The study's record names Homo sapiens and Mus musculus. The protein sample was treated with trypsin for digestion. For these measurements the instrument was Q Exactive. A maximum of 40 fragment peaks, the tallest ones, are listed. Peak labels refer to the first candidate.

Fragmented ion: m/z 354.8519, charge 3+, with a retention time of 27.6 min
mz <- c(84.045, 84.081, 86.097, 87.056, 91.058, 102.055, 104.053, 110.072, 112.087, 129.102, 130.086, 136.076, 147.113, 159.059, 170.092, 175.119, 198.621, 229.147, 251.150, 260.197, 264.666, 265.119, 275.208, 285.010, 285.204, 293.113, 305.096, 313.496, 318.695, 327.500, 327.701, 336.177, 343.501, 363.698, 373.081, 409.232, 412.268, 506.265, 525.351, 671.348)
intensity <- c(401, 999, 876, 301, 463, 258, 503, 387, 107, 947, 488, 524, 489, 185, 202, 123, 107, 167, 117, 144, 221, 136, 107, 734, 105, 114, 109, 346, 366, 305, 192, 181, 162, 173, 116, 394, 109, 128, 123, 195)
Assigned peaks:
- 84.05: imm. E-H2O
- 84.08: imm. K-NH3
- 86.10: imm. L/I
- 87.06: a1
- 102.06: imm. E
- 104.05: imm. M
- 110.07: imm. H
- 129.10: y1-H2O
- 130.09: y1-NH3
- 136.08: imm. Y
- 147.11: y1
- 251.15: int LH
- 265.12: int YE-CO
- 275.21: y2
- 293.11: int YE
- 318.70: y5-H2O^2
- 327.70: y5^2
- 409.23: y6^2
- 412.27: y3
- 525.35: y4
Best candidate: NMYELHKK [high, 99%]
Modifications: none
Calculated mass: 1061.5328 Da
Precursor error: +1.0 ppm
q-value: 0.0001